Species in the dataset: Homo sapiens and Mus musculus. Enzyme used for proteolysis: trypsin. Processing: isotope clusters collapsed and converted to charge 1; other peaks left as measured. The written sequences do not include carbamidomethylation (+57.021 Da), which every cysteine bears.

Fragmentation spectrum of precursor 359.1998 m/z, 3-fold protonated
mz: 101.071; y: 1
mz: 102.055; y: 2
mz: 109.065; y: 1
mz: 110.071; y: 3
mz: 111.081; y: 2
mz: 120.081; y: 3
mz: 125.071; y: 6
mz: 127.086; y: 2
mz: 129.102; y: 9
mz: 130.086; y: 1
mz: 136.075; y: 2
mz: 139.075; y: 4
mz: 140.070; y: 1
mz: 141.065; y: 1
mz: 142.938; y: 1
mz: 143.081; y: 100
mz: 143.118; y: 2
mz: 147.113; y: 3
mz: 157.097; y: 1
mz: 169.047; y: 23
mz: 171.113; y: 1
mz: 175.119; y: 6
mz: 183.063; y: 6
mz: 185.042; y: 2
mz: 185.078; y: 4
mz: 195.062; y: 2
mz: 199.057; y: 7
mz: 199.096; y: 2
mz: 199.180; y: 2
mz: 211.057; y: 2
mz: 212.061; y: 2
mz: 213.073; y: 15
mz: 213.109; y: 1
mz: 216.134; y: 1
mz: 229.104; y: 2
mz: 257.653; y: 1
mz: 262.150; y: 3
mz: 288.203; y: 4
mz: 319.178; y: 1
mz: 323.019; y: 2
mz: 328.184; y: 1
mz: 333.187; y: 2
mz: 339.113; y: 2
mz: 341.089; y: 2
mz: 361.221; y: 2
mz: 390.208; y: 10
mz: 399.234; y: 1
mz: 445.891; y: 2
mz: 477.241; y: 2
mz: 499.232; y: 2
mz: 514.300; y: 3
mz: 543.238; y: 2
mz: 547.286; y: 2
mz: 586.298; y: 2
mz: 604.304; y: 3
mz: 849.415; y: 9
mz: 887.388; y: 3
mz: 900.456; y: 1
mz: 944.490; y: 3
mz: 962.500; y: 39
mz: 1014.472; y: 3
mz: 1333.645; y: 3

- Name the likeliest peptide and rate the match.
  ILRDTSGASR
Estimated probability: 99%

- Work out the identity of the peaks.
  - y1+, 175.119
- y2+, 262.150
- y3+, 333.187
- y4+, 390.208
- y5+, 477.241
- y8+, 849.415
- y9+, 962.500
- y9-H2O+, 944.490
- a2+, 199.180

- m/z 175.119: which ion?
  Ion: y1+. m/z: 175.119. Corresponds to the last residue (R), charge 1+.

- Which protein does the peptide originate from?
  RNA-binding motif, single-stranded-interacting protein 2 (Rbms2, Q8VC70, Mus musculus), residues 168 to 177.